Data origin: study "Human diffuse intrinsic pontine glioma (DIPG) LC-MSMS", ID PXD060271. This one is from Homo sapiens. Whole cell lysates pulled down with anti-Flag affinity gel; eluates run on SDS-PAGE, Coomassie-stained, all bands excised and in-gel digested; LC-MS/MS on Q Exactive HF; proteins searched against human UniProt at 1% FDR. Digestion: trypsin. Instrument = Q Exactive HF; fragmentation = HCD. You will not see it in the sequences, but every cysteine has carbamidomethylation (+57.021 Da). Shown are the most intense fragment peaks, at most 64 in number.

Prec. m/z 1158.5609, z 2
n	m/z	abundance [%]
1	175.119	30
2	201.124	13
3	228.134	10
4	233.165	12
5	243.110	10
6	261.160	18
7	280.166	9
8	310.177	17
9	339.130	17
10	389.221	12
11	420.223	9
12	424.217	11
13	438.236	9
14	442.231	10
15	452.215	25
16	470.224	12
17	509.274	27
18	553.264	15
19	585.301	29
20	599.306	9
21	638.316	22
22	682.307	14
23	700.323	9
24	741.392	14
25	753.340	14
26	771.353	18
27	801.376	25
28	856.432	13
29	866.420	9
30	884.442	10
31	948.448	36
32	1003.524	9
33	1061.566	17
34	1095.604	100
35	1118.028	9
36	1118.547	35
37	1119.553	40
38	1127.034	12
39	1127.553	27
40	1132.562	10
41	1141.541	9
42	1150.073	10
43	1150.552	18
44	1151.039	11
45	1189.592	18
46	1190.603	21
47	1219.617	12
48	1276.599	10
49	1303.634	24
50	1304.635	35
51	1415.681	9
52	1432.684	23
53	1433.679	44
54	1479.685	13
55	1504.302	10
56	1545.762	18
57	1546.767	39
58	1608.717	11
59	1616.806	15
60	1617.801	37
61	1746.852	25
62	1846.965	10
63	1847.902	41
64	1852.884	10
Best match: N(deam)GPSLTEALENAGIFYEAQYK - confident
Mods: deamidation on N1
Molecular formula: C104H154N24O36
Calculated monoisotopic mass: 2315.0958 Da
Bond coverage: 13 of 20
Protein match: Regulation of nuclear pre-mRNA domain-containing protein 2 (RPRD2, Q5VT52)
Position in protein: 263-283
Observed mass: 2315.107 Da
Stretches of unproven order: N1-L5, T6-E7, G13-I14, Y20-K21
Annotated peaks: 243.110 [NAG internal] | 310.177 [y2] | 339.130 [b4-H2O] | 389.221 [AGIF internal] | 420.223 [y3-H2O] | 438.236 [y3] | 442.231 [a5] | 452.215 [b5-H2O] | 470.224 [b5] | 509.274 [y4] | 553.264 [b6-H2O] | 599.306 [PSLTEA internal] | 638.316 [y5] | 682.307 [b7-H2O] | 700.323 [b7] | 753.340 [b8-H2O] | 771.353 [b8] | 801.376 [y6] | 866.420 [b9-H2O] | 884.442 [b9] | 948.448 [y7] | 1118.547 [y9] | 1119.553 [y9 isotope] | 1189.592 [y10] | 1190.603 [y10 isotope] | 1303.634 [y11] | 1304.635 [y11 isotope] | 1432.684 [y12] | 1545.762 [y13] | 1616.806 [y14]